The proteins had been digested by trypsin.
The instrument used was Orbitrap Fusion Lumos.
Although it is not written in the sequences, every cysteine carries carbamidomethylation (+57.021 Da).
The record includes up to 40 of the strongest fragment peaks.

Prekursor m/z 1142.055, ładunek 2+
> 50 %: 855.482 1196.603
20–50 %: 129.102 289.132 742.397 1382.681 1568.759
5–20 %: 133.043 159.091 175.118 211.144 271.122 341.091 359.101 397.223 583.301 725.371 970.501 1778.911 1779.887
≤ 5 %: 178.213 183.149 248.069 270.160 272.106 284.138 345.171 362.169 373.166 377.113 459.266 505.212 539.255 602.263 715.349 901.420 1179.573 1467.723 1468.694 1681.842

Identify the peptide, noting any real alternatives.
#1 ESCKPIWWPEDIPWANVR, probability 99%

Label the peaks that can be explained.
133.043 → immonium C(cam)
159.091 → immonium W
175.118 → y1
183.149 → int PI-CO
211.144 → int PI
248.069 → int SC
284.138 → int WP
289.132 → int CK
345.171 → int WW-CO
359.101 → b3-H2O
373.166 → int WW
377.113 → b3
397.223 → int PIW
459.266 → y4
505.212 → b4
583.301 → int PIWW
602.263 → b5
715.349 → b6
725.371 → y6-NH3
742.397 → y6
855.482 → y7
901.420 → b7
970.501 → y8
1179.573 → y10-NH3
1196.603 → y10
1382.681 → y11
1568.759 → y12
1681.842 → y13
1778.911 → y14

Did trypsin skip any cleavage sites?
Count: 0.

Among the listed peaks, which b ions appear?
b3, b4, b5, b6 and b7.

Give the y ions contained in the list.
y1, y4, y6, y7, y8, y10, y11, y12, y13 and y14.